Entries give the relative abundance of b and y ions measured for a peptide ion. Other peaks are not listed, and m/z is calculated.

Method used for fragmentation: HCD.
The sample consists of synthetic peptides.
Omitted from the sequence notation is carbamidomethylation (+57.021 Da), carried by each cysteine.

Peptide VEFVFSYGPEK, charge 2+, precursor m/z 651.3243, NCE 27
147.113 2 y_1
229.118 92 b_2
373.208 8 y_3
376.187 47 b_3
414.200 2 y_7++
430.230 17 y_4
463.735 1 y_8++
475.255 9 b_4
537.269 6 y_9++
593.293 12 y_5
622.324 2 b_5
680.325 30 y_6
827.393 100 y_7
926.462 41 y_8
1073.530 95 y_9
1202.573 10 y_10

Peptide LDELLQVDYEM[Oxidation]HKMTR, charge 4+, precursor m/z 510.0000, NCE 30
175.119 9 y_1
229.118 30 b_2
276.167 6 y_2
336.684 5 y_5++
358.161 67 b_3
371.172 2 y_8+++
407.207 17 y_3
409.515 4 y_9+++
410.202 11 y_6++
471.245 58 b_4
474.723 14 y_7++
535.302 11 y_4
556.255 49 y_8++
584.329 23 b_5
613.768 100 y_9++
663.302 70 y_10++
672.361 16 y_5
712.388 9 b_6
727.332 17 y_11++
783.874 7 y_12++
819.396 4 y_6
840.416 2 y_13++
948.439 2 y_7

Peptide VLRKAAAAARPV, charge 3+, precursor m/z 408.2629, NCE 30
118.086 4 y_1
186.124 3 y_3++
213.160 3 b_2
215.139 16 y_2
257.161 2 y_5++
284.700 15 b_5++
320.219 17 b_6++
355.737 10 b_7++
369.261 5 b_3
371.240 6 y_3
391.256 4 b_8++
442.277 69 y_4
497.356 14 b_4
504.825 4 b_10++
505.815 22 y_10++
513.314 100 y_5
562.357 69 y_11++
568.393 15 b_5
584.352 59 y_6
639.430 18 b_6
655.389 21 y_7
710.467 6 b_7
726.426 4 y_8

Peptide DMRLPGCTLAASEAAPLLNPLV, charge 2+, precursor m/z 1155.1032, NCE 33
231.170 20 y_2
328.223 100 y_3
403.176 10 b_3
442.266 26 y_4
516.260 15 b_4
593.789 12 b_11++
613.313 3 b_5
637.305 6 b_12++
670.334 3 b_6
701.826 7 b_13++
737.345 14 b_14++
765.487 28 y_7
772.863 17 b_15++
821.390 13 b_16++
830.365 4 b_7
836.524 4 y_8
931.412 4 b_8
1044.496 11 b_9
1115.534 14 b_10
1186.571 14 b_11
1273.603 7 b_12
1402.645 12 b_13
1473.682 10 b_14
1544.720 27 b_15

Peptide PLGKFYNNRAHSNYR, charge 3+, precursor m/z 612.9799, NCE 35
175.119 11 y_1
211.144 10 b_2
268.166 5 b_3
338.182 2 y_2
396.261 1 b_4
452.225 2 y_3
509.252 2 y_8++
539.257 4 y_4
566.274 5 y_9++
647.805 19 y_10++
676.316 4 y_5
721.340 46 y_11++
747.353 6 y_6
785.387 11 y_12++
813.898 100 y_13++
870.440 37 y_14++

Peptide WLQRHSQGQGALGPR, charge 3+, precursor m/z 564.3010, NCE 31
175.119 2 y_1
272.172 39 y_2
300.171 9 b_2
329.193 12 y_3
361.198 8 b_5++
404.714 12 b_6++
442.277 11 y_4
468.744 12 b_7++
497.254 14 b_8++
513.314 6 y_5
554.286 5 y_11++
561.284 13 b_9++
570.336 45 y_6
584.330 6 b_4
589.794 9 b_10++
625.313 9 b_11++
632.337 18 y_12++
681.855 2 b_12++
696.366 100 y_13++
698.394 10 y_7
710.366 2 b_13++
721.389 10 b_5
752.908 58 y_14++
755.416 42 y_8
808.421 5 b_6
883.474 12 y_9
936.480 2 b_7
970.506 10 y_10
993.501 2 b_8
1107.565 4 y_11

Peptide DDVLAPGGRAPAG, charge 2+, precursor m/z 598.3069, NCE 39
231.061 21 b_2
244.129 5 y_3
315.166 2 y_4
330.130 51 b_3
341.685 14 y_8++
443.214 6 b_4
514.251 1 b_5
528.289 2 y_6
585.310 9 y_7
682.363 100 y_8
753.400 24 y_9
866.484 8 y_10

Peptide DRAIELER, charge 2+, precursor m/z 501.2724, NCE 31
175.119 29 y_1
272.135 5 b_2
304.162 2 y_2
343.172 1 b_3
417.246 12 y_3
443.759 100 y_7++
456.257 3 b_4
546.288 12 y_4
585.299 18 b_5
659.372 10 y_5
698.383 10 b_6
730.409 23 y_6
827.426 20 b_7

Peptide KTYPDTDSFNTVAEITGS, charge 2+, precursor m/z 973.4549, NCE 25
106.050 2 y_1
163.071 2 y_2
230.150 3 b_2
264.119 38 y_3
377.203 22 y_4
393.213 20 b_3
506.246 13 y_5
577.283 20 y_6
585.259 3 b_10++
605.293 5 b_5
635.783 23 b_11++
685.317 33 b_12++
706.341 6 b_6
720.836 53 b_13++
785.357 100 b_14++
821.368 10 b_7
841.899 32 b_15++
892.423 72 b_16++
908.400 4 b_8
920.934 16 b_17++
1055.468 9 b_9
1169.511 6 b_10
1270.559 14 b_11
1341.617 3 y_13
1369.627 28 b_12
1440.664 12 b_13
1569.707 6 b_14

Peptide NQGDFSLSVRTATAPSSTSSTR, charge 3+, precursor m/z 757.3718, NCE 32
175.119 4 y_1
243.109 19 b_2
300.130 2 b_3
411.701 13 y_8++
415.157 4 b_4
450.231 2 y_4
551.278 2 y_5
638.310 4 y_6
661.837 4 y_13++
711.371 5 y_14++
725.342 8 y_7
754.887 21 y_15++
811.429 15 y_16++
822.395 25 y_8
854.945 28 y_17++
893.432 6 y_9
928.479 37 y_18++
985.993 16 y_19++
994.480 7 y_10
1014.503 100 y_20++
1065.517 2 y_11
1078.533 2 y_21++
1166.565 3 y_12
1448.713 1 b_14

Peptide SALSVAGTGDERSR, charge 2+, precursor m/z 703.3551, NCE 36
159.076 62 b_2
175.119 26 y_1
262.151 30 y_2
272.160 74 b_3
359.193 71 b_4
410.699 4 y_7++
418.252 27 y_3
439.210 15 y_8++
458.261 7 b_5
474.728 30 y_9++
524.263 26 y_10++
547.295 100 y_4
567.779 56 y_11++
624.321 55 y_12++
659.839 14 y_13++
662.322 4 y_5
719.343 8 y_6
820.391 10 y_7
859.416 36 b_10
877.412 40 y_8
948.449 55 y_9
1047.518 18 y_10
1134.550 21 y_11
1144.559 10 b_12
1231.591 4 b_13

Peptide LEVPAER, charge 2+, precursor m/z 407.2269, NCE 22
175.119 3 y_1
236.629 12 y_4++
243.134 91 b_2
286.164 11 y_5++
342.202 11 b_3
375.199 2 y_3
472.251 100 y_4
571.320 57 y_5
700.362 14 y_6

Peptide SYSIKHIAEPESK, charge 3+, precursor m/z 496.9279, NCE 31
147.113 14 y_1
230.624 2 y_4++
234.145 43 y_2
251.103 24 b_2
338.135 7 b_3
358.690 3 b_6++
363.187 3 y_3
387.206 2 y_7++
415.232 2 b_7++
450.751 4 b_8++
455.735 21 y_8++
460.240 53 y_4
515.272 5 b_9++
519.783 24 y_9++
563.798 9 b_10++
576.325 10 y_10++
589.283 12 y_5
619.841 100 y_11++
628.320 6 b_11++
660.320 45 y_6
701.372 11 y_12++
716.373 5 b_6
773.404 22 y_7
829.457 2 b_7
910.463 26 y_8
1029.536 5 b_9
1038.558 5 y_9